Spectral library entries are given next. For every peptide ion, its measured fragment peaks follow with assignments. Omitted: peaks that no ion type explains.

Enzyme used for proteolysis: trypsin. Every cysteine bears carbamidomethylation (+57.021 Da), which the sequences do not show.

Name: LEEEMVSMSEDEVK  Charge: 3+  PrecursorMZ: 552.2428
215.1418	656 "a2"
243.1388	999 "b2"
246.1793	431 "y2"
332.1104	734 "int SED"
357.2257	384 "y3-H2O"
370.1299	431 "int EEE-H2O"
372.1838	517 "b3"
375.2239	257 "y3"
388.1392	429 "int EEE"
410.1960	300 "y7-H2O++"
461.1566	645 "int SEDE"
473.2252	214 "y4-NH3"
483.2037	299 "b4-H2O"
490.2391	350 "y4"
501.2190	665 "b4"
519.1671	260 "int EEEM"
619.2961	257 "y5"
632.2576	214 "b5"
688.3377	86 "y6-H2O"
706.3249	777 "y6"
820.3459	85 "y7-NH3"
906.3593	85 "y8-H2O"
924.3837	431 "y8"
Confidence in the match: 0.99

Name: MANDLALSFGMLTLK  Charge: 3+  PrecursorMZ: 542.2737
86.0943	213 "Imm-L/I"
104.0498	65 "a1"
260.1907	113 "y2"
301.1062	113 "int AND"
317.1192	65 "b3"
361.2371	113 "y3"
415.1234	65 "b4-NH3"
432.1487	97 "b4"
474.3094	133 "y4"
545.2305	230 "b5"
599.2452	85 "b6-NH3"
605.3518	81 "y5"
616.2694	376 "b6"
662.3864	999 "y6"
663.3793	321 "y6 isotope"
991.5419	33 "y9-H2O"
1009.5717	90 "y9"
1020.4714	37 "b10"
Confidence in the match: 0.99

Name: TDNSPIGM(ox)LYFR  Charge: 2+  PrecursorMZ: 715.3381
305.1694	183 "y2-NH3"
322.1895	146 "y2"
468.2276	292 "y3-NH3"
485.2588	253 "y3"
506.7695	129 "y8++"
598.3298	374 "y4"
681.3670	255 "y5-CH4SO"
738.3815	481 "y6-CH4SO"
802.3778	338 "y6"
851.4634	591 "y7-CH4SO"
915.4461	146 "y7"
948.5154	999 "y8-CH4SO"
1012.5109	307 "y8"
1149.5935	255 "y10-CH4SO"
Confidence in the match: 0.99